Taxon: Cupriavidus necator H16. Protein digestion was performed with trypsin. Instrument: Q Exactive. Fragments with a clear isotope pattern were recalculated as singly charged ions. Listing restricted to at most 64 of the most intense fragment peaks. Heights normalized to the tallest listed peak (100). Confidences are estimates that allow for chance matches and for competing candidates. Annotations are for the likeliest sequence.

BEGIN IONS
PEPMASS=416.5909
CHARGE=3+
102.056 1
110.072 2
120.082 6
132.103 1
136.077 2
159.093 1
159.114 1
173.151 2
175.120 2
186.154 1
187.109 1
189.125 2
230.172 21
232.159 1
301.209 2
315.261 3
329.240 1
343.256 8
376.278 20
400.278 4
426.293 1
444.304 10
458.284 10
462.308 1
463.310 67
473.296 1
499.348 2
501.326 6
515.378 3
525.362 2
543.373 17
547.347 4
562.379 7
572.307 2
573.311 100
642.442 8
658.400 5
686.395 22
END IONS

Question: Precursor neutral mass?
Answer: Evaluating 3 × (m/z − 1.00728) gives 1246.751 Da.

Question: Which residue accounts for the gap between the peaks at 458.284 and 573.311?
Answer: The gap equals 115.027 and corresponds to aspartate (D), which has a residue mass of 115.027.

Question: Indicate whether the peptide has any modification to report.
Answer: Yep: a TMT 6/10/11-plex tag on the N-terminus and a TMT 6/10/11-plex tag on K7.

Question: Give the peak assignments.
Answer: 376.278: y1, 463.310: y2, 232.159: y2 2+, 562.379: y3, 343.256: b1, 458.284: b2, 573.311: b3, 686.395: b4, 315.261: a1, 658.400: a4, 159.114: internal-VS-CO, 187.109: internal-VS, 230.172: whole tag

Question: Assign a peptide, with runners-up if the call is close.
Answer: [TMT6plex]-LDDLVSK[TMT6plex] (0.99)

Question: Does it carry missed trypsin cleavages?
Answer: None present.

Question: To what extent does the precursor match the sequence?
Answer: We calculate m/z 416.5919, so the error is -2.4 ppm.